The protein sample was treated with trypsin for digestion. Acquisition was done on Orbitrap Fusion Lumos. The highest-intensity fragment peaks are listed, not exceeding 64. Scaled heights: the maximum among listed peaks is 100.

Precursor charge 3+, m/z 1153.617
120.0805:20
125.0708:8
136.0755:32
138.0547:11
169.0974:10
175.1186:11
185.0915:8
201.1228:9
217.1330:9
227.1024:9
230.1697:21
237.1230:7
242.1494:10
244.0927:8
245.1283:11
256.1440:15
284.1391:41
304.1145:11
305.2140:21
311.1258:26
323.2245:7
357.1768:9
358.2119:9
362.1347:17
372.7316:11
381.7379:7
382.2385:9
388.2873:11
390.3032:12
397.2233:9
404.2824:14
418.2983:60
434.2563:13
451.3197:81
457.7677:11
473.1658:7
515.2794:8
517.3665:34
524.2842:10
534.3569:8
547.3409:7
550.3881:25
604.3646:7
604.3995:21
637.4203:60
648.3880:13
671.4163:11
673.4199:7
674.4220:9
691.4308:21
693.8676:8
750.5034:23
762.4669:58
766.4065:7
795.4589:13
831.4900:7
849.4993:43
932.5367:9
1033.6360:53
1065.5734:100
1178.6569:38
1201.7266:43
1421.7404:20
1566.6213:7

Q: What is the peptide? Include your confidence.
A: (tmtpro)-IVSSASTDLQDYTYYFVPAPWLSVK(tmtpro)
Posterior probability: 99%

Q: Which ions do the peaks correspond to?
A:
- 120.0805: Imm-F
- 136.0755: Imm-Y
- 169.0974: int. PA
- 201.1228: int. LS
- 242.1494: int. LQ
- 244.0927: int. QD
- 256.1440: int. PW-CO
- 284.1391: int. PW
- 304.1145: int. STD
- 305.2140: tag ion
- 357.1768: int. DLQ
- 390.3032: a1
- 397.2233: int. PWL
- 418.2983: b1
- 451.3197: y1
- 517.3665: b2
- 550.3881: y2
- 604.3995: b3
- 637.4203: y3
- 673.4199: b4-H2O
- 691.4308: b4
- 750.5034: y4
- 762.4669: b5
- 831.4900: b6-H2O
- 849.4993: b6
- 932.5367: b7-H2O
- 1033.6360: y6
- 1065.5734: b8
- 1178.6569: b9
- 1201.7266: y8
- 1421.7404: b11

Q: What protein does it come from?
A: AP-2 complex subunit alpha-1 (Ap2a1, P17426), residues 236 to 260.